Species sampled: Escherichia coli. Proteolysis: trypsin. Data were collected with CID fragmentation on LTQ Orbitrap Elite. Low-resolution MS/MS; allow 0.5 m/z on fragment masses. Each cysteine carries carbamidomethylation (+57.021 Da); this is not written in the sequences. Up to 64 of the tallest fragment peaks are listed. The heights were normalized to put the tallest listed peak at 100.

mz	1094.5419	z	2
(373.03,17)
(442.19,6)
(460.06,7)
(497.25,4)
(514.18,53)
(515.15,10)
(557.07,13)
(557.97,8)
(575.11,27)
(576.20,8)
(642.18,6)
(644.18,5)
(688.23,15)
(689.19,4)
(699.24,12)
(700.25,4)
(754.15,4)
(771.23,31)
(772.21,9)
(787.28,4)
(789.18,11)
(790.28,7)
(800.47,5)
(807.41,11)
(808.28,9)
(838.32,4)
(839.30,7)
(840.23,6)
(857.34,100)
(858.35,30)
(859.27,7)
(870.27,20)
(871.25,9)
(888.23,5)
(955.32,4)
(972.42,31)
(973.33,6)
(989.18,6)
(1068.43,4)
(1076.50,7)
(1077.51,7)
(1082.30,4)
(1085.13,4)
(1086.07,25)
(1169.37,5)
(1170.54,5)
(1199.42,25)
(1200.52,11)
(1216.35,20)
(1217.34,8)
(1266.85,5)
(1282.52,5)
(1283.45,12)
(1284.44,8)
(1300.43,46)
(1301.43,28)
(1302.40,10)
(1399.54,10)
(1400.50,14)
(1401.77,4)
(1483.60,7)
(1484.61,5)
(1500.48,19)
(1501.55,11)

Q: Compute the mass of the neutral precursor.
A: Using (m/z − 1.00728) × 2, the mass is 2187.069 Da.

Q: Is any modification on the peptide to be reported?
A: Yes (cyclisation to pyroglutamate on the N-terminus).

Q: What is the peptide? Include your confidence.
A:
1. (pyro)-QFNSDITVTNLDGTGKPANGR, probability 99%

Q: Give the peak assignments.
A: 373.03 = b3, 442.19 = b4-H2O, 460.06 = b4, 497.25 = y5-NH3, 514.18 = y5, 515.15 = y5 isotope, 557.07 = b5-H2O, 575.11 = b5, 576.20 = b5 isotope, 642.18 = y6, 688.23 = b6, 689.19 = b6 isotope, 699.24 = y7, 771.23 = b7-H2O, 789.18 = b7, 800.47 = y8, 807.41 = y16^2+, 839.30 = y9-H2O, 857.34 = y9, 858.35 = y9 isotope, 870.27 = b8-H2O, 888.23 = b8, 955.32 = y10-NH3, 972.42 = y10, 973.33 = y10 isotope, 989.18 = b9, 1068.43 = y11-NH3, 1199.42 = y12 or b11-NH3, 1216.35 = b11, 1217.34 = b11 isotope, 1282.52 = y13-H2O, 1283.45 = y13-NH3, 1284.44 = y13-NH3 isotope, 1300.43 = y13, 1301.43 = y13 isotope, 1399.54 = y14, 1483.60 = y15-NH3, 1484.61 = y15-NH3 isotope, 1500.48 = y15, 1501.55 = y15 isotope

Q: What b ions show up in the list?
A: b3, b4, b5, b6, b7, b8, b9 and b11.

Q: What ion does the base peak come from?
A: m/z 857.34 is labelled y9, which refers to the last 9 residues (GTGKPANGR), charge 1+.

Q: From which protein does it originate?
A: Multiphosphoryl transfer protein (fruB, P69812), residues 312 to 332.

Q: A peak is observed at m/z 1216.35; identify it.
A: The ion observed at m/z 1216.35 is b11. It represents the first 11 residues (QFNSDITVTNL), charge 1+.